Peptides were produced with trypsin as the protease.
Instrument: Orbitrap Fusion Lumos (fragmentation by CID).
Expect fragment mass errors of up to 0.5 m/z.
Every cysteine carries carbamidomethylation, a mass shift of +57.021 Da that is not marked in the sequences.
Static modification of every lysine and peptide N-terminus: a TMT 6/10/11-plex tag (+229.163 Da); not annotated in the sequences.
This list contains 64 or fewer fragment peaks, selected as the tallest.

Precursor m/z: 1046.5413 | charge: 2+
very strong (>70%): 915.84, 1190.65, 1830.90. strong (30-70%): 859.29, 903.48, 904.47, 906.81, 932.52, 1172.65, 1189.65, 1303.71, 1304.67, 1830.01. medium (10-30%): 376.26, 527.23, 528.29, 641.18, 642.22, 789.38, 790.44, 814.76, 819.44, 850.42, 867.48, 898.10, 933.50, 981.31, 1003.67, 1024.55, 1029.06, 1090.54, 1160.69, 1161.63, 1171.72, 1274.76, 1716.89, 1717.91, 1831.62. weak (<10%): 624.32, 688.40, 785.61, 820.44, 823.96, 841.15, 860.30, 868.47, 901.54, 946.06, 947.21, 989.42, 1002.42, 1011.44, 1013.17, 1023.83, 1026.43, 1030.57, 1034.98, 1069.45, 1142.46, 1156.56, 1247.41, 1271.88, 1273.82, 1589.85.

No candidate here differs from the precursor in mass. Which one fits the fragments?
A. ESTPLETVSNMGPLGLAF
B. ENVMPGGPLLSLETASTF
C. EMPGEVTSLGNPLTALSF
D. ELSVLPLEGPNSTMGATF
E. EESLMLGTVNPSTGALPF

Candidate E: EESLMLGTVNPSTGALPF.

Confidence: high, 99%
What each peak is: y3 = 376.26, b4 = 688.40, y8 = 789.38, b5 = 819.44, b5 iso1 = 820.44, y9 = 903.48, y9 iso1 = 904.47, b6 = 932.52, b7 = 989.42, y10 = 1002.42, b8 = 1090.54, y12-H2O = 1142.46, y12 = 1160.69, a9 = 1161.63, b9-H2O = 1171.72, b9 = 1189.65, y13 = 1273.82, b10 = 1303.71, b15 = 1716.89, b16 = 1830.01